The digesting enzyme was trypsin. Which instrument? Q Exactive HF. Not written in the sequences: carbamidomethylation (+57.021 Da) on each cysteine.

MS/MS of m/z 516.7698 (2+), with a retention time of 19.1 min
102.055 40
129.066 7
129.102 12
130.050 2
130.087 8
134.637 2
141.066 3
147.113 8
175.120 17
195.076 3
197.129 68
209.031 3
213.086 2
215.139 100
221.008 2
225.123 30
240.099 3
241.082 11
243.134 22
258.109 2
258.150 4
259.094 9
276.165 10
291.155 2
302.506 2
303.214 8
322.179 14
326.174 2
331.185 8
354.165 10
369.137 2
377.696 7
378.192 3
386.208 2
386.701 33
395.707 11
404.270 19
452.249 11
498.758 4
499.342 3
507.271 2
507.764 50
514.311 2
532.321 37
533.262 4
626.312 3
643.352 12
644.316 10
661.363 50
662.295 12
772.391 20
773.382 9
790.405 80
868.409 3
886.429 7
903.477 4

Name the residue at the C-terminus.
Lysine (K)

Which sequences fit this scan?
ELEEQTRK [very high]

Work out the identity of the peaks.
102.055 = a1 | 129.102 = y1-H2O | 130.087 = y1-NH3 | 147.113 = y1 | 215.139 = a2 | 225.123 = b2-H2O | 240.099 = internal EQ-H2O | 241.082 = internal EE-H2O | 243.134 = b2 | 258.109 = internal EQ | 258.150 = y4-NH3++ | 259.094 = internal EE | 303.214 = y2 | 322.179 = y5-H2O++ | 331.185 = y5++ | 354.165 = b3-H2O | 386.701 = y6-H2O++ | 395.707 = y6++ | 452.249 = y7++ | 507.764 = precursor-H2O++ | 514.311 = y4-H2O | 532.321 = y4 | 643.352 = y5-H2O | 661.363 = y5 | 772.391 = y6-H2O | 773.382 = y6-NH3 | 790.405 = y6 | 868.409 = b7-H2O | 886.429 = b7

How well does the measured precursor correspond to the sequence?
Since the calculated m/z is 516.7696, the error works out to +0.3 ppm.

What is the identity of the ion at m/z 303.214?
That's y2 at m/z 303.214, in other words the last 2 residues (RK), charge 1+.

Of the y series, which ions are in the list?
y1, y2, y4, y5, y6 and y7.